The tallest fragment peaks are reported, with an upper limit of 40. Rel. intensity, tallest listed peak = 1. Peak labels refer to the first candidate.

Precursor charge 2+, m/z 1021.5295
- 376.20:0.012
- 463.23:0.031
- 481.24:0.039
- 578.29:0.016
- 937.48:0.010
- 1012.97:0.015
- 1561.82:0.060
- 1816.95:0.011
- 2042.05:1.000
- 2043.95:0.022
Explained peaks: 463.23 b6-H2O | 481.24 b6 | 578.29 b7 | 937.48 y19^2 | 1561.82 y15 | 1816.95 y18 | 2042.05 prec
Best candidate: PAGPSAPPLSEEPSAAPLTPR, 60%
Measured neutral mass: 2041.044 Da

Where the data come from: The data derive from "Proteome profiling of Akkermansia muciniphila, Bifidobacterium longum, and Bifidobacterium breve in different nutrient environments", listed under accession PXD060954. Organism: Akkermansia muciniphila ATCC BAA-835. Conditions of this sample: strain: ATCC BAA-835; treatment: monoculture; medium: BHI base medium; material: cell pellet; time: 24 h. For digestion, trypsin was used. Mass spectrometer: timsTOF Pro.